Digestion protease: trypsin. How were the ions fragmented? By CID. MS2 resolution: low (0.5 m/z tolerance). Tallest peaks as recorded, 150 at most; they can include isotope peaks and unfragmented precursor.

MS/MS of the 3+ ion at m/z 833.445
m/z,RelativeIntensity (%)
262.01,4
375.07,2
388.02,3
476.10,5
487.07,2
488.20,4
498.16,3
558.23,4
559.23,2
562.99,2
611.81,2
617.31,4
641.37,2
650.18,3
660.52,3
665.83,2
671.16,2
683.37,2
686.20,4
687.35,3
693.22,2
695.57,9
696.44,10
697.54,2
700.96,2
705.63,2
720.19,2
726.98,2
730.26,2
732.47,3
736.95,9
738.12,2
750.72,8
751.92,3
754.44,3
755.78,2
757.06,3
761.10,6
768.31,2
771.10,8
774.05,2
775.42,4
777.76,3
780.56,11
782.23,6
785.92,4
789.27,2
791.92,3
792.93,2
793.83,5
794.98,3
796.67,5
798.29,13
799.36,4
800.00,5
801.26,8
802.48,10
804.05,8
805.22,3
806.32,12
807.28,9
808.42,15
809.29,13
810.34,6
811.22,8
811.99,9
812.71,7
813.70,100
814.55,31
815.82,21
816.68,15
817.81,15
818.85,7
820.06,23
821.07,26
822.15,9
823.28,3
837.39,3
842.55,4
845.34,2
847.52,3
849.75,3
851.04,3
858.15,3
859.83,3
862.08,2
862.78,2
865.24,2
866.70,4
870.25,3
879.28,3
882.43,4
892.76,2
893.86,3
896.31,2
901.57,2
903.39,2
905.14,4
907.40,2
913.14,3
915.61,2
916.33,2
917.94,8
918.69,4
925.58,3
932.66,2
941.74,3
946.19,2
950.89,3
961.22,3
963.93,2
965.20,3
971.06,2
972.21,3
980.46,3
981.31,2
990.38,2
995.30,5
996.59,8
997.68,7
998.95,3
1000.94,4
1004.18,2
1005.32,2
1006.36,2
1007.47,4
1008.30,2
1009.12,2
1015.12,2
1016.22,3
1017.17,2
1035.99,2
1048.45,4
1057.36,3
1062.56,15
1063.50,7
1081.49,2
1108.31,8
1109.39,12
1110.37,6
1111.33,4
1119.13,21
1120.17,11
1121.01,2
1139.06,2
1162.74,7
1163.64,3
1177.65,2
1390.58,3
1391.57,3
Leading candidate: [Carbamidomethyl]-VPTANLENVLPLAEDFTEILSR (35%)
Measured neutral mass: 2497.313 Da
Identified fragments: y5 (617.31), b13(2+) (695.57), b15-H2O(2+) (808.42), y8 (980.46), b19(2+) (1062.56), y9 (1109.39), y9 M+1 (1110.37), b20(2+) (1119.13)